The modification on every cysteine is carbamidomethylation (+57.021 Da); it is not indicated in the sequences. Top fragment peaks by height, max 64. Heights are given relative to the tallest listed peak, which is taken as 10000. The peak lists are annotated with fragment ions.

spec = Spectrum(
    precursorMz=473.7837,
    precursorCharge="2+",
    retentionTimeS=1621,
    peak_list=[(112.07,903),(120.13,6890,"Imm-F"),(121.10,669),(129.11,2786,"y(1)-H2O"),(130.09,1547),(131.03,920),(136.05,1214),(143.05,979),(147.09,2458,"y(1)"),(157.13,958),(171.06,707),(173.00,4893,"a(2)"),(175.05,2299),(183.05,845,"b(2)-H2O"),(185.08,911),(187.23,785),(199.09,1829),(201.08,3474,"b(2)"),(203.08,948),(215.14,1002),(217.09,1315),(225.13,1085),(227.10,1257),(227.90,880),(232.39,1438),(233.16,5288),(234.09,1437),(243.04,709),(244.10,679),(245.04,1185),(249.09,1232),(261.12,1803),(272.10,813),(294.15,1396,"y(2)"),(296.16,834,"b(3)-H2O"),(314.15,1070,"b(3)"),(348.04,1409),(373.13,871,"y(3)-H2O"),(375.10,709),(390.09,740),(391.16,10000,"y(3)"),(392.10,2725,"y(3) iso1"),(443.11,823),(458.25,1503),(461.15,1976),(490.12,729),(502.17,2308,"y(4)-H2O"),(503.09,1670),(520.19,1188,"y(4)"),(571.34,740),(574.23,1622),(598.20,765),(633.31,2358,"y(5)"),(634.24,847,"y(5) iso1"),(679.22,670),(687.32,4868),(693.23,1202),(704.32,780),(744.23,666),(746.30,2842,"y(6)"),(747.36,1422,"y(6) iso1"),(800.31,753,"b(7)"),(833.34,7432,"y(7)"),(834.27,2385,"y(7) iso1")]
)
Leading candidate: ISLLEPFK (0.99)
Mass error: -0.7 ppm
Matched intensity: 52%
Bonds covered: 7 of 7
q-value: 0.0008
Order not shown by the fragments: none

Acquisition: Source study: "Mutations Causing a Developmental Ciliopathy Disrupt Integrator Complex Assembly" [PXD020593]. Organisms in this study: Drosophila melanogaster and Homo sapiens. Digestion protease: trypsin. Acquisition was done on Orbitrap Fusion. Fragment m/z values are accurate only to about 0.5.